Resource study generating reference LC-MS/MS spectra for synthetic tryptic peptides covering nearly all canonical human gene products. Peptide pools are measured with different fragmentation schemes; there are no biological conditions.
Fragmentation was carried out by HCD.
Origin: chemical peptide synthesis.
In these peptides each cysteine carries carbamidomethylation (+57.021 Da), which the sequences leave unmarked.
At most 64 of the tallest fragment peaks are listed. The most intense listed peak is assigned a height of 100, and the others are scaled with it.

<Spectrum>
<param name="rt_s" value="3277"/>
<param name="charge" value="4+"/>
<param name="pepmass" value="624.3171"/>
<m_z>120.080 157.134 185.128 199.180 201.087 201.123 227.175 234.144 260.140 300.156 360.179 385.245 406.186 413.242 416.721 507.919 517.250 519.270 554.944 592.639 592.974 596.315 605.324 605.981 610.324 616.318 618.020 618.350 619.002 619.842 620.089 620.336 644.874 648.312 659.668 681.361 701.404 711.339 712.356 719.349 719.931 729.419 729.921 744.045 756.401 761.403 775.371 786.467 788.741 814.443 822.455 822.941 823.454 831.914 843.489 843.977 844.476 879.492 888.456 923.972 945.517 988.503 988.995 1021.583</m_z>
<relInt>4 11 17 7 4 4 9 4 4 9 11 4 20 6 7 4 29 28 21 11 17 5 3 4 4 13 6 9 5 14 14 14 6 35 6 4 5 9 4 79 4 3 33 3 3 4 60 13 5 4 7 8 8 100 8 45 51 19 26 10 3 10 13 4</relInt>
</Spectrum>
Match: MPGARDALCHQALQLLAELCAR
ID confidence: highly likely, 90%
Modified residues: only the fixed ones
Calculated monoisotopic mass: 2493.2403 Da
Precursor mass error: -0.4 ppm
Backbone bonds with an ion: 7 of 21
Fragment ions:
406.186 y_3
519.270 y_4
260.140 y_4++
648.312 y_5
719.349 y_6
360.179 y_6++
416.721 y_7++
945.517 y_8
711.339 b_13++
775.371 b_14++
517.250 b_14+++
831.914 b_15++
554.944 b_15+++
888.456 b_16++
592.639 b_16+++
923.972 b_17++
616.318 b_17+++
988.503 b_18++
157.134 AL-CO internal
185.128 AL internal
199.180 LL-CO internal
201.087 AE internal
227.175 LL internal
300.156 DAL internal
592.974 b_16+++ M+1